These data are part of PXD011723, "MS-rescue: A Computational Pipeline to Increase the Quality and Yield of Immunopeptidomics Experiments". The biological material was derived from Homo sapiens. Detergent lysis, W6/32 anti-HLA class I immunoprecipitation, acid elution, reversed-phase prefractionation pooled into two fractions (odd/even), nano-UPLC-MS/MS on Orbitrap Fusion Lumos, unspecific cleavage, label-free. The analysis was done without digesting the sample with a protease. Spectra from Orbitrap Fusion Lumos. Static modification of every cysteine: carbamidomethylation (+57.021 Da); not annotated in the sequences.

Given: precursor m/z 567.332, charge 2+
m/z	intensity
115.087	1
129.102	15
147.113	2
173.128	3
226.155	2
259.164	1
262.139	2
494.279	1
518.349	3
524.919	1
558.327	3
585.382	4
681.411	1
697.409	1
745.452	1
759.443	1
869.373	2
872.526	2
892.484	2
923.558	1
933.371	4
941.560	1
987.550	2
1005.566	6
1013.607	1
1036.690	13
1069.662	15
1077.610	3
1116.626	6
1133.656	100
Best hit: KLM[+15.9949]KEILDK
ID confidence: 90%
Modifications: oxidation on M3 | Molecular formula: C50H92N12O15S | Monoisotopic mass: 1132.6526 Da | Explained intensity: 70% | Neutral mass: 1132.649 Da | Order not shown by the fragments: E5-I6
Peak labels: 129.102 = y(1)-H2O | 147.113 = y(1) | 259.164 = b(4) 2+ | 262.139 = y(2) | 494.279 = b(8) 2+ | 558.327 = parent-H2O 2+ | 745.452 = y(6) | 759.443 = b(6) | 872.526 = b(7) | 892.484 = y(7) | 923.558 = b(8)-CH4SO | 941.560 = y(8)-CH4SO | 987.550 = b(8) | 1005.566 = y(8) | 1133.656 = parent